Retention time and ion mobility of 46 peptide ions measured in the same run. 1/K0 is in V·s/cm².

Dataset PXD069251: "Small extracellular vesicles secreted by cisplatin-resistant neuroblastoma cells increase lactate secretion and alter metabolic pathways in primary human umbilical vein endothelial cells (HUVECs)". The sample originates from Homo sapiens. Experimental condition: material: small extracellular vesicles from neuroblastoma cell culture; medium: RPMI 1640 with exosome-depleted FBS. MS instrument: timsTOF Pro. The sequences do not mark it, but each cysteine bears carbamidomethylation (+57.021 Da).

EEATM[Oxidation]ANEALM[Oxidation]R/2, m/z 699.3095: 13.4 min, 1/K0 0.955
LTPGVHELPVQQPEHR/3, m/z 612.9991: 19.2 min, 1/K0 0.880
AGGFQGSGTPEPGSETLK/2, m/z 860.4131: 21.2 min, 1/K0 1.072
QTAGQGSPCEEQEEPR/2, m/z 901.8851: 10.5 min, 1/K0 1.048
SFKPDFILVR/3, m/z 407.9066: 34.9 min, 1/K0 0.764
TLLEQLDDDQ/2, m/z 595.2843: 36.8 min, 1/K0 0.887
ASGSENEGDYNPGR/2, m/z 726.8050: 10.3 min, 1/K0 0.940
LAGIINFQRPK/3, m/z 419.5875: 27.1 min, 1/K0 0.714
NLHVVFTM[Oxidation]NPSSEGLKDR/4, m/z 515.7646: 23.5 min, 1/K0 0.834
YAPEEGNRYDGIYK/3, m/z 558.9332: 18.1 min, 1/K0 0.787
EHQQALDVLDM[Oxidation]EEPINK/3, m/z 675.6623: 29.2 min, 1/K0 0.840
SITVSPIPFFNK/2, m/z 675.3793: 45.9 min, 1/K0 0.943
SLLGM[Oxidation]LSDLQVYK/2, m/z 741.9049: 46.6 min, 1/K0 1.026
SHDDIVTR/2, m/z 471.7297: 9.4 min, 1/K0 0.812
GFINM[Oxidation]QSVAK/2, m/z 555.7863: 18.2 min, 1/K0 0.863
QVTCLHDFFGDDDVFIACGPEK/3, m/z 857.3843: 44.9 min, 1/K0 0.954
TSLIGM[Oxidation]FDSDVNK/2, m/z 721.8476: 34.1 min, 1/K0 0.976
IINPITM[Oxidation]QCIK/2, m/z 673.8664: 30.9 min, 1/K0 0.969
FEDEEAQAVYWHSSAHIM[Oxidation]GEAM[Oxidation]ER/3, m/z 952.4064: 27.0 min, 1/K0 1.017
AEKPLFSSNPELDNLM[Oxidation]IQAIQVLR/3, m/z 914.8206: 50.8 min, 1/K0 1.005
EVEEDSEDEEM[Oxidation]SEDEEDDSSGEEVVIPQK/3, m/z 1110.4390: 26.6 min, 1/K0 1.119
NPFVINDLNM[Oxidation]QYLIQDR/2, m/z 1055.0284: 43.9 min, 1/K0 1.171
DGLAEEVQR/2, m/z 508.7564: 17.4 min, 1/K0 0.824
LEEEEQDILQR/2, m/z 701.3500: 24.2 min, 1/K0 0.967
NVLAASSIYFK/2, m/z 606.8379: 35.3 min, 1/K0 0.918
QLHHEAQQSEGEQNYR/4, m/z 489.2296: 7.8 min, 1/K0 0.782
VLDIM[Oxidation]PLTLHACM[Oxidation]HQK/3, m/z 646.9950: 27.5 min, 1/K0 0.907
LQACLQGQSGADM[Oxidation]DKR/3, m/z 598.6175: 12.0 min, 1/K0 0.885
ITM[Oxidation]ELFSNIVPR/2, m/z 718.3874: 40.3 min, 1/K0 0.994
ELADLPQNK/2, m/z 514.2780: 17.5 min, 1/K0 0.842
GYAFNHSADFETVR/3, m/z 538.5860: 24.4 min, 1/K0 0.814
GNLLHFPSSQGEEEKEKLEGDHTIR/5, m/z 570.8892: 24.2 min, 1/K0 0.860
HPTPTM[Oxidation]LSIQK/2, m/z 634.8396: 14.6 min, 1/K0 0.922
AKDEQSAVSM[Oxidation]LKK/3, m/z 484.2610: 9.7 min, 1/K0 0.764
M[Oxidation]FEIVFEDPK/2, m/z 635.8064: 37.9 min, 1/K0 0.948
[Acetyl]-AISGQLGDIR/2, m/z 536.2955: 19.4 min, 1/K0 0.853
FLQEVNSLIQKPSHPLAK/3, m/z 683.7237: 31.2 min, 1/K0 0.908
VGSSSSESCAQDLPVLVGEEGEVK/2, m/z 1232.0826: 36.4 min, 1/K0 1.268
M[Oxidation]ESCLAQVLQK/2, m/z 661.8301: 27.2 min, 1/K0 0.953
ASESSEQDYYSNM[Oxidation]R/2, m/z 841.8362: 12.4 min, 1/K0 1.013
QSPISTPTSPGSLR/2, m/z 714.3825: 23.1 min, 1/K0 0.959
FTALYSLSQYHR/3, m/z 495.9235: 29.7 min, 1/K0 0.785
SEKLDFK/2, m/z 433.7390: 12.2 min, 1/K0 0.785
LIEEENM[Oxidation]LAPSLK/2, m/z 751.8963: 29.3 min, 1/K0 0.994
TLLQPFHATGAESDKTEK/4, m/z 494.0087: 20.1 min, 1/K0 0.836
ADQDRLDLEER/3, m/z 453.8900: 16.1 min, 1/K0 0.745